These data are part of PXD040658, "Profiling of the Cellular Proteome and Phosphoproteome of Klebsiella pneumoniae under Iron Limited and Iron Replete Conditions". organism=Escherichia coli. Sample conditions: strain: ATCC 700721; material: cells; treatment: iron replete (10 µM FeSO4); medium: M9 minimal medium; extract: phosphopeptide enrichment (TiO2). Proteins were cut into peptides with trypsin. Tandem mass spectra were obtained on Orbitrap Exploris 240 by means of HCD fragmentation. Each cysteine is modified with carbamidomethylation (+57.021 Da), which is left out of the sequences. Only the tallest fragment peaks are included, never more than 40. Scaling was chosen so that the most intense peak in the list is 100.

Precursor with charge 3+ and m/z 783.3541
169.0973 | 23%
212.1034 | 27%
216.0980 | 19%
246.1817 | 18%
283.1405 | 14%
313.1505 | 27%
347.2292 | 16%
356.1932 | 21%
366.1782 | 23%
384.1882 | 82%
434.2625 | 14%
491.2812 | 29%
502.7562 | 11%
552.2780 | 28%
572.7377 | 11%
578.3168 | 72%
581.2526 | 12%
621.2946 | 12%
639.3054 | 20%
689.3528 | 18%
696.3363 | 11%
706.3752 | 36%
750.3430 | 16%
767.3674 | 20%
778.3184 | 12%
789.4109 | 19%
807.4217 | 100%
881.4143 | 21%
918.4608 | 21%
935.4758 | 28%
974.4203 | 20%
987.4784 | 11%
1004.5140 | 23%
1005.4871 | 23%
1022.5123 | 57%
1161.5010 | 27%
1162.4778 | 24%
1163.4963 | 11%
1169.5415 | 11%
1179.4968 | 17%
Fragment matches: 807.4217 (y(8)), 384.1882 (b(4)), 578.3168 (y(6)), 1022.5123 (y(10)), 706.3752 (y(7)), 491.2812 (y(5)), 552.2780 (b(6)), 935.4758 (y(9)), 1161.5010 (b(14)-H2O), 212.1034 (internal PN), 313.1505 (internal PNT), 1162.4778 (b(14)-NH3), 169.0973 (b(2)), 1005.4871 (y(10)-NH3), 1004.5140 (y(10)-H2O), 366.1782 (b(4)-H2O), 918.4608 (y(9)-NH3), 356.1932 (a(4)), 881.4143 (b(10)), 767.3674 (b(9)), 974.4203 (y(21)-NH3++), 639.3054 (b(7)), 216.0980 (internal NT), 789.4109 (y(8)-H2O), 689.3528 (y(7)-NH3), 246.1817 (y(2)), 1179.4968 (b(14)), 347.2292 (y(3)), 750.3430 (b(9)-NH3), 434.2625 (y(4)), 283.1405 (b(3)), 621.2946 (b(7)-H2O), 696.3363 (b(8)), 502.7562 (y(10)-H2O++), 1169.5415 (y(11))
Possible sequences:
1. APNTPASGANGDGS[Dehydrated]M[Oxidation]SQTQSGSTVK - 0.55
2. APNTPASGANGD[Dehydrated]GSM[Oxidation]SQTQSGSTVK - 0.25
Positional isomers that this scan does not fully resolve.
Source protein: Protease 1 (P15636)
Location: 287-311